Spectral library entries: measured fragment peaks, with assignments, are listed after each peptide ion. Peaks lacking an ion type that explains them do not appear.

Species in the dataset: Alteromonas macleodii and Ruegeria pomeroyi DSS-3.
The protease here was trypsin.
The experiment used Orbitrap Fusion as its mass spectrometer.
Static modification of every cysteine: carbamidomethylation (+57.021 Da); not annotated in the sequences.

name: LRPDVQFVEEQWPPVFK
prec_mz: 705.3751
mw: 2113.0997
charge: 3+
mzs: [587.355, 197.128, 709.399, 856.467, 294.181, 159.092, 773.435, 955.539, 175.119, 490.301, 482.272, 1084.575, 1341.679, 428.737, 828.476, 581.344, 253.165]
intensities: [100, 54, 47, 39, 38, 32, 22, 19, 19, 18, 17, 17, 16, 14, 14, 13, 13]
annotation: ["y5", "y3++", "b6", "b7", "y2", "imm(W)", "y6", "b8", "b3-H2O++", "y4", "b4", "b9", "b11", "b7++", "a7", "b5", "b2-NH3"]
Probability correct: 99%

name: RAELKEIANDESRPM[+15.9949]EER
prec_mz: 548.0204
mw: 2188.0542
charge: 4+
mzs: [643.291, 675.290, 470.272, 357.187, 364.208, 598.367, 175.119, 304.161, 442.277, 607.773, 355.203, 639.771, 699.834, 186.087, 727.411, 731.832, 764.352, 460.718, 525.238, 796.352, 420.750, 428.716, 613.295, 329.193, 582.752, 550.752, 493.238]
intensities: [100, 82, 76, 71, 56, 55, 54, 49, 46, 46, 45, 45, 41, 39, 36, 32, 28, 26, 25, 24, 24, 21, 20, 19, 18, 17, 17]
annotation: ["y11-CH4SO++", "y11++", "b4", "b3", "b6++", "b5", "y1", "y2", "a4", "y10-CH4SO++", "b6-H2O++", "y10++", "y12-CH4SO++", "int(AN)", "b6", "y12++", "y13-CH4SO++", "y7++", "y8++", "y13++", "b7++", "y7-CH4SO++", "y5-CH4SO", "a3", "y9++", "y9-CH4SO++", "y8-CH4SO++"]
Probability correct: 99%

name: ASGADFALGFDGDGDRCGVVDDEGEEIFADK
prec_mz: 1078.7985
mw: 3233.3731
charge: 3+
mzs: [1251.526, 480.244, 1092.464, 1308.073, 333.176, 198.087, 1005.946, 216.097, 334.140, 1091.964, 384.151, 262.140, 402.160, 620.264, 1343.583, 244.092, 1267.531, 1152.505, 602.257, 593.329, 531.219, 331.125, 287.135, 1366.594, 1223.000, 549.229, 259.140, 1037.472, 908.439, 219.113]
intensities: [100, 98, 61, 56, 52, 49, 42, 41, 40, 40, 35, 34, 33, 32, 32, 31, 29, 29, 28, 27, 26, 26, 26, 25, 25, 24, 24, 23, 22, 19]
annotation: ["y23++", "y4", "y20++ iso1", "y24++", "y3", "b3-H2O", "y18++", "b3", "int(ADF)", "y20++", "b5-H2O", "y2", "b5", "b7", "y25++", "int(GAD)", "y11", "y10", "b7-H2O", "y5", "b6-H2O", "int(SGAD)", "b4", "y12", "y22++", "b6", "a4", "y9", "y8", "int(FA)"]
Probability correct: 99%

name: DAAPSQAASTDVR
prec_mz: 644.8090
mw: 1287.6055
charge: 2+
mzs: [274.187, 187.071, 1031.512, 719.367, 934.455, 516.260, 648.330, 159.076, 577.293, 847.425, 313.150, 295.140, 175.119, 384.187, 185.092, 157.097, 258.108, 455.222, 830.401, 415.211, 490.258, 551.775, 169.097, 1102.544, 507.744, 389.214, 507.253, 158.091, 1014.482, 287.136]
intensities: [100, 72, 56, 46, 35, 34, 34, 29, 26, 24, 20, 18, 17, 12, 10, 9, 9, 7, 7, 7, 7, 6, 3, 3, 3, 2, 2, 2, 2, 2]
annotation: ["y2", "b2", "y10", "y7", "y9", "y10++", "y6", "a2", "y5", "y8", "int(PSQ)", "int(PSQ-H2O)", "y1", "int(APSQ)", "int(PS)", "int(PS-CO)", "b3", "int(PSQAA)", "y8-NH3", "y8-H2O++", "y4", "y11++", "int(AP)", "y11", "y10-NH3++", "y3", "y10-H2O++", "y1-NH3", "y10-NH3", "int(SQA)"]
Probability correct: 99%

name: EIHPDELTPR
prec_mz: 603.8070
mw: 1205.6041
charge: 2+
mzs: [827.424, 380.192, 362.181, 482.746, 615.346, 473.741, 175.119, 215.139, 594.806, 255.145, 414.218, 730.369, 964.488]
intensities: [100, 33, 29, 24, 22, 21, 20, 15, 13, 10, 9, 9, 8]
annotation: ["y7", "b3", "b3-H2O", "y8++", "y5", "y8-H2O++", "y1", "a2", "precursor-H2O++", "y2-NH3", "y7++", "y6", "y8"]
Probability correct: 99%